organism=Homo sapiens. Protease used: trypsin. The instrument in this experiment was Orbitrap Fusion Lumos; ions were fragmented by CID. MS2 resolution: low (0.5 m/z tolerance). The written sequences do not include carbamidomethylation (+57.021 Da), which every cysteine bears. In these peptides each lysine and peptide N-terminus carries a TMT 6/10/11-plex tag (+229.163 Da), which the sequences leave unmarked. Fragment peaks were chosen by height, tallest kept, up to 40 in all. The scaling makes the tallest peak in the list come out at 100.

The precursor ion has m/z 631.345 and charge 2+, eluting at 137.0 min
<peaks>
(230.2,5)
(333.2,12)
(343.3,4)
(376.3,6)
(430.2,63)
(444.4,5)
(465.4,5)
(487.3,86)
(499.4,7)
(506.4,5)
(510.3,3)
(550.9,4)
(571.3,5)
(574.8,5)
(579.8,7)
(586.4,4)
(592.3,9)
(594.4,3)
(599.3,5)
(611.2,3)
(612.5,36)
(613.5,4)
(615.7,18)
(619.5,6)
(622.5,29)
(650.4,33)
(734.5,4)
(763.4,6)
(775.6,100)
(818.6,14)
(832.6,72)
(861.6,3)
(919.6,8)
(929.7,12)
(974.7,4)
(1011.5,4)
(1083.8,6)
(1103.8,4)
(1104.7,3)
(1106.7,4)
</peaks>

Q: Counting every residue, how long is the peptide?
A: Peptide length = 10 residues.

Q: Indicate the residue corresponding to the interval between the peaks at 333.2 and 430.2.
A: The observed gap, 97.0, agrees with the residue mass of proline (P), 97.1.

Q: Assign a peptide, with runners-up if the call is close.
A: GVLLYGPPGC
Confidence: 99%
Alternatives: n/a

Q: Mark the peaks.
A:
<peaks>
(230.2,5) [n/a]
(333.2,12) [y3]
(343.3,4) [n/a]
(376.3,6) [n/a]
(430.2,63) [y4]
(444.4,5) [n/a]
(465.4,5) [n/a]
(487.3,86) [y5]
(499.4,7) [b3]
(506.4,5) [n/a]
(510.3,3) [n/a]
(550.9,4) [n/a]
(571.3,5) [n/a]
(574.8,5) [n/a]
(579.8,7) [n/a]
(586.4,4) [n/a]
(592.3,9) [n/a]
(594.4,3) [b4-H2O]
(599.3,5) [n/a]
(611.2,3) [n/a]
(612.5,36) [b4]
(613.5,4) [b4 M+1]
(615.7,18) [n/a]
(619.5,6) [n/a]
(622.5,29) [parent-H2O^2]
(650.4,33) [y6]
(734.5,4) [n/a]
(763.4,6) [y7]
(775.6,100) [b5]
(818.6,14) [n/a]
(832.6,72) [b6]
(861.6,3) [n/a]
(919.6,8) [n/a]
(929.7,12) [b7]
(974.7,4) [n/a]
(1011.5,4) [n/a]
(1083.8,6) [b9]
(1103.8,4) [n/a]
(1104.7,3) [n/a]
(1106.7,4) [n/a]
</peaks>

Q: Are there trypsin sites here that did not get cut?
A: It has none.

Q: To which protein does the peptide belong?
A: ATPase family gene 2 protein homolog A (AFG2A, Q8NB90), residues 663 to 672; number of other genes with the same peptide: 2.

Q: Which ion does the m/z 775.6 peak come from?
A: For m/z 775.6, the assignment is b5: the first 5 residues (GVLLY), charge 1+.